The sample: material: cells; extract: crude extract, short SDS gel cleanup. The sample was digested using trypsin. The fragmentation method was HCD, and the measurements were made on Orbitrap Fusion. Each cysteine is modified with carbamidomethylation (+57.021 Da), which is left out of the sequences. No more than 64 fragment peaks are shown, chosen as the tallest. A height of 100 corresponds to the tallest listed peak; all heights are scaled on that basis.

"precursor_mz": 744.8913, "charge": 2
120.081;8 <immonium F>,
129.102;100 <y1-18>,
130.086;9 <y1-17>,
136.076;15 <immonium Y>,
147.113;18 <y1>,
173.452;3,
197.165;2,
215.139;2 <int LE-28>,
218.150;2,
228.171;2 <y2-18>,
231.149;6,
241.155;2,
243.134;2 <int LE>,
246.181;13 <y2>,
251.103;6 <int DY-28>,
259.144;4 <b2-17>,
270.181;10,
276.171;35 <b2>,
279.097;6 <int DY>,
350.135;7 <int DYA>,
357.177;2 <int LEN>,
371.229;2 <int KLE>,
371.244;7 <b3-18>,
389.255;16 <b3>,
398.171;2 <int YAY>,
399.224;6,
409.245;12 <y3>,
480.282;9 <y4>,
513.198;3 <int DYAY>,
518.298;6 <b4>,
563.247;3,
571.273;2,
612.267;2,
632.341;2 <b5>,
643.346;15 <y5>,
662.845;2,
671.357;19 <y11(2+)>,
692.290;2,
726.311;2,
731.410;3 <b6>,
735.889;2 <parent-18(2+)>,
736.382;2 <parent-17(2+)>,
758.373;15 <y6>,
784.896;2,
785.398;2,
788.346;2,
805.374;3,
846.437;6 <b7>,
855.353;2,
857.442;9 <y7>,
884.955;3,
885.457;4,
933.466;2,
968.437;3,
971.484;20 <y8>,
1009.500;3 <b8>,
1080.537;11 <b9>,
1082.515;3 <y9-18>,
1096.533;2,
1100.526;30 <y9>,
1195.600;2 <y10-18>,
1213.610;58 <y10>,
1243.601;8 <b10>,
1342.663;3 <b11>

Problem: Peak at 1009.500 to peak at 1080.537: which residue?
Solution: Observed 71.037, residue mass 71.037, matched to alanine (A).

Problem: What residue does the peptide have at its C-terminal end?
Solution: K = lysine.

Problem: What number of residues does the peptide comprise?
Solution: 12 residues long.

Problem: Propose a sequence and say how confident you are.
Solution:
#1 FKLENVDYAYVK, 99%

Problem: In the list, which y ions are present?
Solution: y1, y2, y3, y4, y5, y6, y7, y8, y9, y10 and y11.

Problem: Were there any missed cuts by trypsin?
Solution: 1 skipped, after K2.